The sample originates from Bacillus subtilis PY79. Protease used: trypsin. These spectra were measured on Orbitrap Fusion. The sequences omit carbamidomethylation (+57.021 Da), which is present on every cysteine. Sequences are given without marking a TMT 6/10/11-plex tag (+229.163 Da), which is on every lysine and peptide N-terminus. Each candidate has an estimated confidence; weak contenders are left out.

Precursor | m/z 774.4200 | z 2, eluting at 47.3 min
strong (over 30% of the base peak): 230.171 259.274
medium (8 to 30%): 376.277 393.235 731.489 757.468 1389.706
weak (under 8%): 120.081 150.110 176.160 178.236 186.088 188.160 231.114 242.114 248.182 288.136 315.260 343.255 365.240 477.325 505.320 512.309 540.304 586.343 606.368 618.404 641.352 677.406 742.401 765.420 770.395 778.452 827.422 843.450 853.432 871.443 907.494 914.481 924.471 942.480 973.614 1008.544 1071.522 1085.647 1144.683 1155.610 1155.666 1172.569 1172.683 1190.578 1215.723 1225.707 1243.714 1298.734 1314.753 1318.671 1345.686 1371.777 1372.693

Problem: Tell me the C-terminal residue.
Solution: Residue: lysine (K).

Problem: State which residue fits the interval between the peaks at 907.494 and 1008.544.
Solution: gap=101.050; residue=threonine (T); residue mass=101.048

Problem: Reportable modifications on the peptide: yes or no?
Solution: The answer is no.

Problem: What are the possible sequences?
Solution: YFTETAETK (0.99)

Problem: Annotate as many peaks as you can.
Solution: 230.17 whole tag, 376.28 y1, 393.24 b1, 365.24 a1, 477.33 y2, 770.40 b4, 871.44 b5, 540.30 b2, 1071.52 b7, 778.45 y5, 641.35 b3, 120.08 imm F, 1008.54 y7, 1155.61 y8, 677.41 y4, 606.37 y3, 942.48 b6, 512.31 a2, 742.40 a4, 907.49 y6, 924.47 b6-H2O, 843.45 a5, 853.43 b5-H2O, 1172.57 b8, 914.48 a6, 765.42 p-H2O++

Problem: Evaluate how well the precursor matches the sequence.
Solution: Error -2.0 ppm vs. calculated m/z 774.4215.

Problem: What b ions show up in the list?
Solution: b1, b2, b3, b4, b5, b6, b7 and b8.